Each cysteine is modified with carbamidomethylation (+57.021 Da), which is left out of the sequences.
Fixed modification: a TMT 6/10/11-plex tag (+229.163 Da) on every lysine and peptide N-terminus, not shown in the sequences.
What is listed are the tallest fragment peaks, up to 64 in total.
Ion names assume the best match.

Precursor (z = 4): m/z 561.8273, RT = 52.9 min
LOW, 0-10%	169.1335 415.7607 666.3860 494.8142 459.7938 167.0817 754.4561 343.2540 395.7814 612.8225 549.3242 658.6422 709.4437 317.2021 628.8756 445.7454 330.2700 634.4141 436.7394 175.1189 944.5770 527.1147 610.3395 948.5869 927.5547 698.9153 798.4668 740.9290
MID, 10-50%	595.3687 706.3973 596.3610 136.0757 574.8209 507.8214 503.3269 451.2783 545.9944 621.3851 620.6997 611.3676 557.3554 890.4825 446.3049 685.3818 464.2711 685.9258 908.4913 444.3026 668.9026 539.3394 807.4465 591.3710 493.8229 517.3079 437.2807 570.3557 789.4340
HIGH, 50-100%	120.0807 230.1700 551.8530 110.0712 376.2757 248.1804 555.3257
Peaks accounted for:
376.28: y1+
395.78: y3++
446.30: y4++
503.33: y5++
551.85: y6++
595.37: y7++
668.90: y8++
343.25: b1+
444.30: b2+
591.37: b3+
706.40: b4+
807.45: b5+
908.49: b6+
494.81: y5-NH3++
789.43: b5-H2O+
890.48: b6-H2O+
120.08: F immonium
230.17: whole tag
Proposed peptides:
1) LTFDTTFSPNTGKK (confidence 0.99)
PTMs: only the fixed ones
Molecular formula: C94[13C]12H169N20[15N]3O29
Source protein: Non-selective voltage-gated ion channel VDAC2 (Vdac2, Q60930)
Position in protein: 109-122
Neutral mass: 2243.280 Da

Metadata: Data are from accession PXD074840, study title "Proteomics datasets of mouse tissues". Sample source (organism): Mus musculus. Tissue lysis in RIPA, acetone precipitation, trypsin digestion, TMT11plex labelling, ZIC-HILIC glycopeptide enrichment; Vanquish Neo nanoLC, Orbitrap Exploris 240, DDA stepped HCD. Recorded for this sample: strain: C57BL/6N; sex: male and female mixed in TMT set. Cleaved with trypsin. Instrument: Orbitrap Exploris 240 (fragmentation by HCD).